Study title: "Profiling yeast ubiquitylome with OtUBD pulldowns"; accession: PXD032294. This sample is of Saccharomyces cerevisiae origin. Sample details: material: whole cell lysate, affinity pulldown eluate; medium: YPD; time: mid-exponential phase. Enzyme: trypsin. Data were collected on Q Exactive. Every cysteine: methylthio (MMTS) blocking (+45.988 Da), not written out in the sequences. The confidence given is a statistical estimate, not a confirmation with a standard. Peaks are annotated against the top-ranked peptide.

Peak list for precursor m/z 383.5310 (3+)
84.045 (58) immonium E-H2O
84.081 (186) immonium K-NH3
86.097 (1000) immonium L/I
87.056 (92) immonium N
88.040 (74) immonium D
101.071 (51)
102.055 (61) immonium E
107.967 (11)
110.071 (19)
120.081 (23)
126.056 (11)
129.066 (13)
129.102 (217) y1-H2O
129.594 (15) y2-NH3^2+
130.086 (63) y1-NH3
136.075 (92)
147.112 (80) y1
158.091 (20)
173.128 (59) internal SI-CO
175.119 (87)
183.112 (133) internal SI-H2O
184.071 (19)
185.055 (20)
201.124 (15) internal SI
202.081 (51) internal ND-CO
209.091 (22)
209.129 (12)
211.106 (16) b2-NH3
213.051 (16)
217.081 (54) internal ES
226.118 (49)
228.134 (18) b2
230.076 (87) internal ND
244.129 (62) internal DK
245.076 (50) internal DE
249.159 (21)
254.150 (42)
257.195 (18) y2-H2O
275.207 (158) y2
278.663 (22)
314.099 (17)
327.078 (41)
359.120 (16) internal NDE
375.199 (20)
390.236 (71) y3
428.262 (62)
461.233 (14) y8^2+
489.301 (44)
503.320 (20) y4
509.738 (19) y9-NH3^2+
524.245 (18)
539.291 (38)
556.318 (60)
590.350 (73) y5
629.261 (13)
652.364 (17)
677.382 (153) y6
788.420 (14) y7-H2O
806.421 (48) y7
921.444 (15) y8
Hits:
1. INDESSIDKK (prob. 0.99)
Mods: none
Formula: C47H81N13O20
Precursor error: -0.8 ppm
Explained intensity: 77%
Backbone bonds with an ion: 8 of 9
Taxon: Saccharomyces cerevisiae
Precursor neutral mass: 1147.571 Da
Order not fixed by the main ion series: I1-N2